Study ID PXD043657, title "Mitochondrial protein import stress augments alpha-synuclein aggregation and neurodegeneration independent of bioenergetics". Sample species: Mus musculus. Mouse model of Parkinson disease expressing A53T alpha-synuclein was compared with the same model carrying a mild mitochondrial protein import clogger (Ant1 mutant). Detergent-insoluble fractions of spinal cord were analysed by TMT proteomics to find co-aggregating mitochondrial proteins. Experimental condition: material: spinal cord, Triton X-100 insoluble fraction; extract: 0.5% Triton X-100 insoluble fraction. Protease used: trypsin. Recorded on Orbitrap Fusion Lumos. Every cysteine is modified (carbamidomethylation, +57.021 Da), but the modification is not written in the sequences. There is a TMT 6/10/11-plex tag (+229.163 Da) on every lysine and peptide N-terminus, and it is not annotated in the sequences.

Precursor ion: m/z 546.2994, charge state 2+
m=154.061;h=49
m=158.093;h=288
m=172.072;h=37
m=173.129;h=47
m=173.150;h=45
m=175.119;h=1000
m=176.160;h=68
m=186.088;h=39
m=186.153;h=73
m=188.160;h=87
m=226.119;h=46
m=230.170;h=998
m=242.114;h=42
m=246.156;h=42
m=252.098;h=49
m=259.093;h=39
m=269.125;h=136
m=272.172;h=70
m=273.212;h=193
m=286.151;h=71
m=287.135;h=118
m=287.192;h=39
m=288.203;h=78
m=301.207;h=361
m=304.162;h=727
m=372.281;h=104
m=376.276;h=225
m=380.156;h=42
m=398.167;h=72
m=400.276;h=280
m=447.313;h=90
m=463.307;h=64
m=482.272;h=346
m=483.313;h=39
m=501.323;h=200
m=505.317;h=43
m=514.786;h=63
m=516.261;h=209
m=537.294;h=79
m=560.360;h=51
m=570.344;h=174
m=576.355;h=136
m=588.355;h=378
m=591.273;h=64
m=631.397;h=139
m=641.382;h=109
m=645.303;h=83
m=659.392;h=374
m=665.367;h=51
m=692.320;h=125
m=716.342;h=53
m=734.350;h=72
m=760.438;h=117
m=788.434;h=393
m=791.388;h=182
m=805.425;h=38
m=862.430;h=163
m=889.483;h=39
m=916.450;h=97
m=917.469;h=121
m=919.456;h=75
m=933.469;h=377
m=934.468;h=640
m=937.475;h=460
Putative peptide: AVTSAEER
Confidence: near certain
Modified residues: only the fixed ones; Cleavages seen: 7 of 7; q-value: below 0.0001; Organism: Mus musculus
Ions assigned:
175.119	y1
230.170	whole tag
304.162	y2
788.434	b6
588.355	b4
659.392	b5
301.207	b1
158.093	y1-17
400.276	b2
501.323	b3
273.212	a1
791.388	y7
570.344	b4-18
631.397	a5
692.320	y6
917.469	b7
287.135	y2-17
760.438	a6
641.382	b5-18
372.281	a2
537.294	prec-18^2
286.151	y2-18
591.273	y5
560.360	a4
259.093	internal EE
889.483	a7
483.313	b3-18